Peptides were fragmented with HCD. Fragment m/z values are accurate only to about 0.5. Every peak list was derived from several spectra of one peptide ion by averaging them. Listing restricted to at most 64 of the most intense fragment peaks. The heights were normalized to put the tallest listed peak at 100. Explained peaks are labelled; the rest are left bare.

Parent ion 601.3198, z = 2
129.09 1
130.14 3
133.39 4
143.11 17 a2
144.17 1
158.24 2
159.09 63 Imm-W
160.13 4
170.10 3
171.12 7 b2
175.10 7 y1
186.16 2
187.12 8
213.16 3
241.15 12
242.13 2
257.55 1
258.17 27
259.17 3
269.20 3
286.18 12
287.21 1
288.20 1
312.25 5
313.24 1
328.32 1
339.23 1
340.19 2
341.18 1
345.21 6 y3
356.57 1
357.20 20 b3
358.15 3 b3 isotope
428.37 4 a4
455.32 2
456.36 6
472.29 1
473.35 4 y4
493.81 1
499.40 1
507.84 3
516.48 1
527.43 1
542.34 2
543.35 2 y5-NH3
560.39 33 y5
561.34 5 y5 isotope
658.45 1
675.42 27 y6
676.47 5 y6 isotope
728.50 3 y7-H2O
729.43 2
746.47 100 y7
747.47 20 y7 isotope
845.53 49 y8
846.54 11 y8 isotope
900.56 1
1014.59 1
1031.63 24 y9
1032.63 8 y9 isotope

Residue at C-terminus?
It is arginine (R).

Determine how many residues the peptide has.
11 amino acid residues.

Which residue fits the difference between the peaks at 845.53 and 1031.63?
The peaks are 186.10 apart, matching tryptophan (W) with residue mass 186.08.

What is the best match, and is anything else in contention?
AVWVADSQGLR - confident

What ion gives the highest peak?
The peak at m/z 746.47 is assigned to y7, which represents the last 7 residues (ADSQGLR), charge 1+.

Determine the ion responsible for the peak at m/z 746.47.
Ion: y7. m/z: 746.47. Corresponds to the last 7 residues (ADSQGLR), charge 1+.

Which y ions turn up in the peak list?
y1, y3, y4, y5, y6, y7, y8 and y9.